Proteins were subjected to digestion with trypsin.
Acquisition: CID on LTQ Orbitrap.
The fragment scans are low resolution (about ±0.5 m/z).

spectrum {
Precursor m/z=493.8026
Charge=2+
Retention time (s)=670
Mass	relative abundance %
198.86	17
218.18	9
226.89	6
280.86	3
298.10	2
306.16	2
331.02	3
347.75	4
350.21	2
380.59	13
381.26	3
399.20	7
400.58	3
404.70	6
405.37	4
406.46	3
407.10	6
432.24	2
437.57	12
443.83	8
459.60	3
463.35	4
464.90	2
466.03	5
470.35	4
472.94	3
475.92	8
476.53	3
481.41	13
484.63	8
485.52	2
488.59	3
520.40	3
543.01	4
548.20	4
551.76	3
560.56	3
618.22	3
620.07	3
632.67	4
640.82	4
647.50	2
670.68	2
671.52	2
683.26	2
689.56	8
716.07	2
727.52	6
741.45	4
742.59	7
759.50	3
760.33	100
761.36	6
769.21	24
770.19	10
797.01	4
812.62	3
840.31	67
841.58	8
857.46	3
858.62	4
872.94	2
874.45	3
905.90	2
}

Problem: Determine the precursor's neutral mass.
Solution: Subtract 1.00728 from the m/z and multiply the result by 2: 985.591 Da.

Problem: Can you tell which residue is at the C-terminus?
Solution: It is lysine (K).

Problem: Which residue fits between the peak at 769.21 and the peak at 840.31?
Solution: Taking the difference yields 71.10, in agreement with alanine (A), residue mass 71.04.

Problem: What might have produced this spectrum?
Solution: LIAERSVAK (99%)

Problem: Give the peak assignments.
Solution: a2 = 198.86, y2 = 218.18, b3 = 298.10, y7(2+) = 380.59, y8(2+) = 437.57, parent-H2O(2+) = 484.63, y7 = 760.33, y7+i = 761.36, b7 = 769.21, b7+i = 770.19, b8 = 840.31

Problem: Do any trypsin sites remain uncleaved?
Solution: Yes; the enzyme missed 1, after R5.

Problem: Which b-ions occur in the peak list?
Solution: b3, b7 and b8.